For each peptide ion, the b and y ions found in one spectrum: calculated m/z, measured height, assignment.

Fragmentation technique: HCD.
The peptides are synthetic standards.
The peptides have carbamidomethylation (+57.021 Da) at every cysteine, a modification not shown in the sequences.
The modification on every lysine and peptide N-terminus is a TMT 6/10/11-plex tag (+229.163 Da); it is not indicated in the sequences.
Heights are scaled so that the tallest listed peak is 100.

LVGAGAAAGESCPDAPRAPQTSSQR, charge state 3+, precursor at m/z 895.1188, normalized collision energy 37
BEGIN PEAKS
(175.1190, 26) [y1]
(303.1775, 3) [y2]
(343.2543, 50) [b1]
(390.2096, 3) [y3]
(442.3227, 25) [b2]
(477.2416, 5) [y4]
(499.3441, 15) [b3]
(564.2994, 9) [y10^2]
(570.3813, 13) [b4]
(578.2892, 6) [y5]
(599.8180, 100) [y11^2]
(627.4027, 16) [b5]
(698.4398, 23) [b6]
(705.8578, 6) [y13^2]
(706.3478, 7) [y6]
(769.4769, 21) [b7]
(785.8732, 2) [y14^2]
(803.4006, 22) [y7]
(829.3892, 10) [y15^2]
(840.5141, 13) [b8]
(874.4377, 15) [y8]
(897.5355, 7) [b9]
(905.4594, 2) [b17^2]
(922.4212, 3) [y17^2]
(957.9398, 3) [y18^2]
(993.4583, 4) [y19^2]
(1026.5781, 9) [b10]
(1028.9769, 3) [y20^2]
(1057.4877, 7) [y21^2]
(1093.0062, 3) [y22^2]
(1113.6101, 6) [b11]
(1121.5168, 12) [y23^2]
(1127.5916, 2) [y10]
(1147.5735, 1) [b22^2]
(1171.0511, 11) [y24^2]
(1198.6287, 11) [y11]
(1255.1188, 5) [b24^2]
(1273.6407, 3) [b12]
(1485.7205, 8) [b14]
END PEAKS

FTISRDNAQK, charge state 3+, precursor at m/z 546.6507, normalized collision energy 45
BEGIN PEAKS
(376.2757, 100) [y1]
(377.2386, 46) [b1]
(417.7554, 7) [b5^2]
(475.2689, 14) [b6^2]
(478.2863, 100) [b2]
(504.3343, 37) [y2]
(524.2908, 3) [y7^2]
(532.2903, 9) [b7^2]
(567.8089, 2) [b8^2]
(575.3714, 26) [y3]
(580.8329, 3) [y8^2]
(591.3704, 49) [b3]
(678.4024, 28) [b4]
(689.4144, 21) [y4]
(804.4413, 17) [y5]
(834.5035, 2) [b5]
(949.5305, 6) [b6]
(1047.5745, 9) [y7]
(1261.7062, 3) [y9]
(1262.6691, 5) [b9]
END PEAKS

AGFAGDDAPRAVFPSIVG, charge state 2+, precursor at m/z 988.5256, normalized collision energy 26
BEGIN PEAKS
(175.1077, 2) [y2]
(301.2073, 16) [b1]
(358.2288, 5) [b2]
(472.2766, 19) [y5]
(473.2794, 3) [y9^2]
(505.2972, 13) [b3]
(576.3343, 13) [b4]
(594.3040, 4) [b10^2]
(619.3450, 10) [y6]
(633.3558, 4) [b5]
(679.3568, 8) [b12^2]
(748.3827, 45) [b6]
(752.8909, 28) [b13^2]
(801.4173, 7) [b14^2]
(844.9333, 13) [b15^2]
(863.4097, 100) [b7]
(901.4753, 71) [b16^2]
(934.4468, 13) [b8]
(951.0096, 91) [b17^2]
(1042.6044, 11) [y10]
(1113.6415, 82) [y11]
(1228.6685, 29) [y12]
(1357.7062, 4) [b12]
(1400.7168, 6) [y14]
(1471.7540, 4) [y15]
(1504.7745, 7) [b13]
(1675.8439, 3) [y17]
END PEAKS

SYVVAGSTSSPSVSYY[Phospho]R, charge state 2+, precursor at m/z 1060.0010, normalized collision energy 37
BEGIN PEAKS
(175.1190, 23) [y1]
(317.2022, 50) [b1]
(418.1486, 5) [y2]
(480.2656, 86) [b2]
(579.3340, 100) [b3]
(581.2119, 6) [y3]
(668.2440, 18) [y4]
(678.4024, 64) [b4]
(749.4395, 31) [b5]
(767.3124, 6) [y5]
(806.4610, 15) [b6]
(854.3444, 5) [y6]
(893.4930, 11) [b7]
(951.3972, 26) [y7]
(994.5406, 7) [b8]
(1038.4292, 9) [y8]
(1081.5728, 7) [b9]
(1125.4612, 8) [y9]
(1168.6047, 8) [b10]
(1226.5089, 5) [y10]
(1313.5409, 6) [y11]
(1370.5624, 16) [y12]
(1441.5995, 21) [y13]
(1451.7579, 2) [b13]
(1540.6680, 13) [y14]
(1639.7363, 4) [y15]
(1802.7997, 3) [y16]
END PEAKS

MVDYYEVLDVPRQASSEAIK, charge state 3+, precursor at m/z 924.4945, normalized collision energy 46
BEGIN PEAKS
(361.2107, 48) [b1]
(376.2757, 33) [y1]
(460.2791, 18) [b2]
(489.3598, 9) [y2]
(560.3969, 13) [y3]
(575.3060, 100) [b3]
(658.3802, 4) [y10^2]
(689.4395, 4) [y4]
(707.9144, 11) [y11^2]
(738.3694, 47) [b4]
(776.4716, 7) [y5]
(855.4421, 10) [b12^2]
(863.5035, 9) [y6]
(901.4327, 26) [b5]
(934.5406, 6) [y7]
(1030.4753, 44) [b6]
(1062.5992, 4) [y8]
(1129.5437, 10) [b7]
(1315.7532, 2) [y10]
(1357.6547, 10) [b9]
(1414.8215, 2) [y11]
END PEAKS

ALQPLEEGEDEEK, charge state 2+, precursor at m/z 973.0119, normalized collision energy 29
BEGIN PEAKS
(301.2073, 20) [b1]
(376.2757, 16) [y1]
(414.2914, 33) [b2]
(505.3183, 10) [y2]
(542.3500, 100) [b3]
(634.3609, 31) [y3]
(702.3406, 10) [y10^2]
(749.3879, 8) [y4]
(752.4868, 9) [b5]
(766.3699, 2) [y11^2]
(878.4305, 2) [y5]
(881.5294, 15) [b6]
(935.4519, 19) [y6]
(1010.5720, 13) [b7]
(1064.4945, 14) [y7]
(1193.5371, 8) [y8]
(1196.6360, 4) [b9]
(1306.6212, 3) [y9]
(1311.6630, 19) [b10]
(1403.6740, 73) [y10]
(1440.7056, 5) [b11]
(1531.7325, 8) [y11]
(1569.7482, 6) [b12]
(1644.8165, 9) [y12]
END PEAKS

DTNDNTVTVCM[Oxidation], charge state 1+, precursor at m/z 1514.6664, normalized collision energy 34
BEGIN PEAKS
(326.0839, 12) [y2]
(345.1971, 33) [b1]
(446.2448, 8) [b2]
(560.2878, 18) [b3]
(675.3147, 100) [b4]
(789.3576, 34) [b5]
(890.4053, 60) [b6]
(989.4737, 59) [b7]
(1090.5214, 48) [b8]
(1189.5898, 31) [b9]
(1349.6205, 5) [b10]
END PEAKS

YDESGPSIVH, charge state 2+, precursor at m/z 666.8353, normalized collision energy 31
BEGIN PEAKS
(156.0768, 100) [y1]
(255.1452, 32) [y2]
(368.2292, 2) [y3]
(393.2336, 3) [b1]
(508.2605, 9) [b2]
(552.3140, 2) [y5]
(637.3031, 7) [b3]
(696.3675, 1) [y7]
(724.3351, 9) [b4]
(781.3566, 19) [b5]
(825.4101, 1) [y8]
(878.4093, 1) [b6]
(965.4413, 31) [b7]
(1078.5254, 33) [b8]
(1177.5939, 32) [b9]
END PEAKS

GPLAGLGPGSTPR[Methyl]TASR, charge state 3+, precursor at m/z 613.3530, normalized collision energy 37
BEGIN PEAKS
(175.1190, 30) [y1]
(262.1510, 3) [y2]
(287.1917, 28) [b1]
(333.1881, 4) [y3]
(351.2063, 11) [y6^2]
(384.2444, 3) [b2]
(401.7301, 2) [y7^2]
(434.2358, 13) [y4]
(445.2462, 3) [y8^2]
(497.3285, 24) [b3]
(522.2833, 11) [y10^2]
(550.7940, 17) [y11^2]
(568.3656, 26) [b4]
(625.3871, 100) [b5]
(635.8467, 20) [y13^2]
(671.3653, 21) [y14^2]
(701.4053, 3) [y6]
(702.9117, 2) [b13^2]
(727.9073, 4) [y15^2]
(738.4711, 38) [b6]
(776.4337, 30) [y16^2]
(788.9540, 3) [b15^2]
(795.4926, 51) [b7]
(832.4701, 20) [b16^2]
(949.5668, 3) [b9]
(1036.5989, 2) [b10]
(1043.5592, 3) [y10]
(1100.5807, 3) [y11]
(1137.6465, 3) [b11]
END PEAKS

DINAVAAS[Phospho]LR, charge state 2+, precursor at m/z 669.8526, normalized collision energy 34
BEGIN PEAKS
(175.1190, 100) [y1]
(288.2030, 34) [y2]
(345.1971, 56) [b1]
(458.2812, 18) [b2]
(572.3242, 25) [b3]
(643.3613, 52) [b4]
(742.4297, 41) [b5]
(813.4668, 27) [b6]
(884.5039, 6) [b7]
END PEAKS

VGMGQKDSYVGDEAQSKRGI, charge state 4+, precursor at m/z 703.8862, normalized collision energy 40
BEGIN PEAKS
(132.1019, 4) [y1]
(189.1234, 6) [y2]
(329.2386, 65) [b1]
(345.2245, 16) [y3]
(351.7448, 6) [y4^2]
(386.2601, 62) [b2]
(395.2608, 8) [y5^2]
(459.2901, 5) [y6^2]
(494.8087, 41) [y7^2]
(517.3006, 45) [b3]
(530.3229, 23) [b6^2]
(559.3300, 80) [y8^2]
(574.3220, 29) [b4]
(587.8364, 100) [b7^2]
(616.8434, 6) [y9^2]
(631.3524, 53) [b8^2]
(645.3542, 10) [y10^2]
(694.8884, 7) [y11^2]
(702.3806, 36) [b5]
(704.3881, 31) [y15^3]
(712.8840, 35) [b9^2]
(762.4183, 17) [b10^2]
(789.5144, 9) [y5]
(819.9361, 21) [y13^2]
(823.4401, 5) [b17^3]
(828.7687, 8) [y19^3]
(848.4424, 53) [b12^2]
(912.9637, 10) [b13^2]
(917.5730, 6) [y6]
(988.6101, 11) [y7]
(1117.6527, 20) [y8]
(1232.6797, 7) [y9]
(1234.6566, 6) [b17^2]
(1289.7010, 17) [y10]
END PEAKS